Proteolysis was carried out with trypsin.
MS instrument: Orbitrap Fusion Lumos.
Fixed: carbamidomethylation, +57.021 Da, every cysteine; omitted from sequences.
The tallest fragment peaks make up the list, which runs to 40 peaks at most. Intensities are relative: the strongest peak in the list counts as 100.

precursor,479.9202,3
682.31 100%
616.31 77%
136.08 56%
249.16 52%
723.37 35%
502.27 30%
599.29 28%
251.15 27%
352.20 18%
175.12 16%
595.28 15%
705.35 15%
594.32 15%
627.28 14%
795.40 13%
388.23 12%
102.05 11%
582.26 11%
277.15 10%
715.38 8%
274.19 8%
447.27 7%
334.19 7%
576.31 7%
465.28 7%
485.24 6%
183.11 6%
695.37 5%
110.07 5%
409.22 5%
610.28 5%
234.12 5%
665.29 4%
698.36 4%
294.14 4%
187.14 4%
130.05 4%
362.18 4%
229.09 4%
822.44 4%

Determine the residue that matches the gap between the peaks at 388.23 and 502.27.
Spacing 114.04 -> asparagine (N), residue mass 114.04.

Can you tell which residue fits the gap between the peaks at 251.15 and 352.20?
Here the gap is 101.05, a match for threonine (T) with its residue mass of 101.05.

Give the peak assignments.
175.12  y(1) +R
274.19  y(2) +V
388.23  y(3) +N
502.27  y(4) +N
616.31  y(5) +N
715.38  y(6) +V
251.15  b(2) +LH
352.20  b(3) +T
465.28  b(4) +L
594.32  b(5) +E
723.37  b(6) +E
362.18  b(6)++
822.44  b(7) +V
485.24  y(4)-NH3
599.29  y(5)-NH3
698.36  y(6)-NH3
334.19  b(3)-H2O
447.27  b(4)-H2O
576.31  b(5)-H2O
705.35  b(6)-H2O
695.37  a(6)
229.09  internal NN
102.05  immonium E
110.07  immonium H

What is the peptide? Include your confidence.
{"LHTLEEVNNNVR": "firm"}

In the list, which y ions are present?
y1, y2, y3, y4, y5 and y6.

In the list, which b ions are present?
b2, b3, b4, b5, b6 and b7.